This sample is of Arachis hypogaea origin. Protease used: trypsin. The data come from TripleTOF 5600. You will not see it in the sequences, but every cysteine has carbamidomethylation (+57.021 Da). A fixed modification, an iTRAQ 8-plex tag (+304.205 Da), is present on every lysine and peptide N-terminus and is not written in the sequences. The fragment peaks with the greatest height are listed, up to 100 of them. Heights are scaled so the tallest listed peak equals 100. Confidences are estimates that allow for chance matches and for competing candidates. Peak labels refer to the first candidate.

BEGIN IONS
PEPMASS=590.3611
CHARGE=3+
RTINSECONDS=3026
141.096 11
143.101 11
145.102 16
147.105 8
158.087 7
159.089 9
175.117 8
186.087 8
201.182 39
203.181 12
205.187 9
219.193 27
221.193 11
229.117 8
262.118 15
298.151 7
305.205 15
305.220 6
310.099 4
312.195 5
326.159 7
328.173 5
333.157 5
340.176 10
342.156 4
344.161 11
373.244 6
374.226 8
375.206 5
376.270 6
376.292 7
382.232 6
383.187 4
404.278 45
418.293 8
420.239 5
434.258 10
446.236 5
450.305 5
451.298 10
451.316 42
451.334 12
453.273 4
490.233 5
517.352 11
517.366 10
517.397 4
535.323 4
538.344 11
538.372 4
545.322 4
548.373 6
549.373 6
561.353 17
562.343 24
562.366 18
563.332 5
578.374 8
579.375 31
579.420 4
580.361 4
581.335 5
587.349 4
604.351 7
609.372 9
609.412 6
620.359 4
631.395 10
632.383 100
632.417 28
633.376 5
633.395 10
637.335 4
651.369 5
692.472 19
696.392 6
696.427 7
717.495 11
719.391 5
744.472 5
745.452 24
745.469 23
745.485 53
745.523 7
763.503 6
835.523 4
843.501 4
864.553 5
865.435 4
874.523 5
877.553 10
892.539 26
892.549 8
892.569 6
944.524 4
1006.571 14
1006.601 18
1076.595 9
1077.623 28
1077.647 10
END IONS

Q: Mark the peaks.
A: 333.157 -> FNA internal | 375.206 -> LFN internal | 376.292 -> a1 | 404.278 -> b1 | 451.316 -> y1 | 490.233 -> DLFN internal | 517.366 -> b2 | 562.343 -> y2-NH3 | 579.375 -> y2 | 632.383 -> b3 | 692.472 -> y3 | 745.469 -> b4 | 745.485 -> y4-H2O | 763.503 -> y4 | 864.553 -> a5 | 874.523 -> b5-H2O | 877.553 -> y5 | 892.549 -> b5 | 1006.601 -> b6 | 1077.623 -> b7

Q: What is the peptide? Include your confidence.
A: VIDLFNALQK
Reliability: firm, 99%
Not ruled out: n/a

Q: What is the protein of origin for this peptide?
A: SGNH hydrolase-type esterase domain-containing protein (Ahy_B10g102664, A0A444X297), residues 167 to 176 (shared; other genes: 1).